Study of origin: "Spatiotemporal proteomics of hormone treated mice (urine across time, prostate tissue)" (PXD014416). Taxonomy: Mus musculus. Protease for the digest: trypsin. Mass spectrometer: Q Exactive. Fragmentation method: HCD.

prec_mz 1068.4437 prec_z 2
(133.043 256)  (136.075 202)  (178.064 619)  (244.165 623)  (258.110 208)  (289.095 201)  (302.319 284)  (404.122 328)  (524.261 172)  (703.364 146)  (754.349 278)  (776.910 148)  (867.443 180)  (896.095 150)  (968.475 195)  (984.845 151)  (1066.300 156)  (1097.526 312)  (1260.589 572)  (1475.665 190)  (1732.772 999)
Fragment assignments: y(3)+ = 524.26 | y(5)+ = 754.35 | y(6)+ = 867.44 | y(7)+ = 968.48 | y(8)+ = 1097.53 | y(9)+ = 1260.59 | y(11)+ = 1475.67 | y(13)+ = 1732.77 | b(2)+ = 289.10 | b(3)+ = 404.12 | a(1)+ = 133.04 | imm. Y = 136.08
Sequences that fit:
1. C[+57.0215]QDPC[+57.0215]NTYETLTEYWR, 0.99
Modifications: carbamidomethylation on C1 and carbamidomethylation on C5
Calculated mass: 2134.8724 Da
Precursor mass error: +0.2 ppm
Matched intensity: 61%
Bonds covered: 9 of 15
Observed mass: 2134.873 Da